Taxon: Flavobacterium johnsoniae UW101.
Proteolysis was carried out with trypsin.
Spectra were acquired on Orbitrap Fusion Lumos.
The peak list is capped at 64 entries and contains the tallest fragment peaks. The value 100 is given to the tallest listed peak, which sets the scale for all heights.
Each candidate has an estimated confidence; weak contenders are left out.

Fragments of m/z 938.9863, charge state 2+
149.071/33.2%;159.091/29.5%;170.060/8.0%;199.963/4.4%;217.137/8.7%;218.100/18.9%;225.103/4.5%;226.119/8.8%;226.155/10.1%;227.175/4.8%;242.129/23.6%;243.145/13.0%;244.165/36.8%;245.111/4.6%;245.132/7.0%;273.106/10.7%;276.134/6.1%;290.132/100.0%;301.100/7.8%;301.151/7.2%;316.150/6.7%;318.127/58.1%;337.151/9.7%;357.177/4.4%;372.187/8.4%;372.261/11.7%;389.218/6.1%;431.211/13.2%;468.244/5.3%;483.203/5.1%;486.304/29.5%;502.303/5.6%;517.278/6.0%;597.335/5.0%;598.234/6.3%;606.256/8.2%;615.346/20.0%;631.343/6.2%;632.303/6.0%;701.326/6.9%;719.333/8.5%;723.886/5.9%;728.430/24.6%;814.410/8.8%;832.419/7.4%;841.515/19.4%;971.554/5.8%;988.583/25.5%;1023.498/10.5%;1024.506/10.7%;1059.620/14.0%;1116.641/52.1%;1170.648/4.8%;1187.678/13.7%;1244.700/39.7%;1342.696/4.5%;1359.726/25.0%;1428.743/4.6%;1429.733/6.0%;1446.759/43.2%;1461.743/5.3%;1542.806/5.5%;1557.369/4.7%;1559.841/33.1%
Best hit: WMLSDGAGAFLLENKPK
Assignment confidence: very strong
PTMs: none
Elemental formula: C86H133N21O24S
Calculated mass: 1875.9553 Da
Mass error: +1.5 ppm
Matched intensity: 74%
Bonds covered: 14 of 16
From protein: 3-oxoacyl-[acyl-carrier-protein] synthase III protein DarB (darB, A5FKX6)
Peaks accounted for:
149.071/33.2% [?];159.091/29.5% [immonium W];170.060/8.0% [?];199.963/4.4% [?];217.137/8.7% [internal ML-CO];218.100/18.9% [?];225.103/4.5% [?];226.119/8.8% [?];226.155/10.1% [y2-H2O];227.175/4.8% [internal LL];242.129/23.6% [?];243.145/13.0% [internal NK];244.165/36.8% [y2];245.111/4.6% [?];245.132/7.0% [internal ML];273.106/10.7% [?];276.134/6.1% [internal GAF];290.132/100.0% [a2];301.100/7.8% [?];301.151/7.2% [?];316.150/6.7% [internal LSD];318.127/58.1% [b2];337.151/9.7% [?];357.177/4.4% [internal LEN];372.187/8.4% [internal ENK];372.261/11.7% [y3];389.218/6.1% [internal GAFL];431.211/13.2% [b3];468.244/5.3% [?];483.203/5.1% [?];486.304/29.5% [y4];502.303/5.6% [?];517.278/6.0% [?];597.335/5.0% [y5-H2O];598.234/6.3% [?];606.256/8.2% [?];615.346/20.0% [y5];631.343/6.2% [?];632.303/6.0% [?];701.326/6.9% [?];719.333/8.5% [?];723.886/5.9% [y14++];728.430/24.6% [y6];814.410/8.8% [?];832.419/7.4% [?];841.515/19.4% [y7];971.554/5.8% [y8-NH3];988.583/25.5% [y8];1023.498/10.5% [?];1024.506/10.7% [?];1059.620/14.0% [y9];1116.641/52.1% [y10];1170.648/4.8% [y11-NH3];1187.678/13.7% [y11];1244.700/39.7% [y12];1342.696/4.5% [y13-NH3];1359.726/25.0% [y13];1428.743/4.6% [y14-H2O];1429.733/6.0% [y14-NH3];1446.759/43.2% [y14];1461.743/5.3% [?];1542.806/5.5% [y15-NH3];1557.369/4.7% [?];1559.841/33.1% [y15]